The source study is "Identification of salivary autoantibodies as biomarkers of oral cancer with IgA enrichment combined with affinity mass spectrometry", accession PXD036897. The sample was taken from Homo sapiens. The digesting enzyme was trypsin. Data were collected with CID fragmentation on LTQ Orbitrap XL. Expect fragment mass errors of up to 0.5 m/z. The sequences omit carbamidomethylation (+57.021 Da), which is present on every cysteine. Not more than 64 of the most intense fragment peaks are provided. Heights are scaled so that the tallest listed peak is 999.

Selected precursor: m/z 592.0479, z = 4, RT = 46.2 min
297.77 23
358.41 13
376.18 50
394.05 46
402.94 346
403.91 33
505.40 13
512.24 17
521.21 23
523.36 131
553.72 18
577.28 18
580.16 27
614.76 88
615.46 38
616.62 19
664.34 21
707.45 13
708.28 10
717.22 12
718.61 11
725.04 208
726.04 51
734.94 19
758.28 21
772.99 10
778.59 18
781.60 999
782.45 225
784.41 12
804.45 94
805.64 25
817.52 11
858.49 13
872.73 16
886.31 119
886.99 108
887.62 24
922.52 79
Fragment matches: {"b14++": 781.60, "y7++": 402.94, "b13++": 725.04, "y4": 523.36, "b16++": 886.31, "y7": 804.45, "y3": 376.18, "y7 M+1": 805.64, "y5++": 297.77}
Best hit: KGETFSCMVGHE[+14.0157]ALPLAFTQK
Estimated confidence: speculative, 15%
Lower-ranked matches: KGE[+14.0157]TFSCMVGHEALPLAFTQK [speculative, 15%]; other [fair, 70%]
The doubt is over which residue is modified.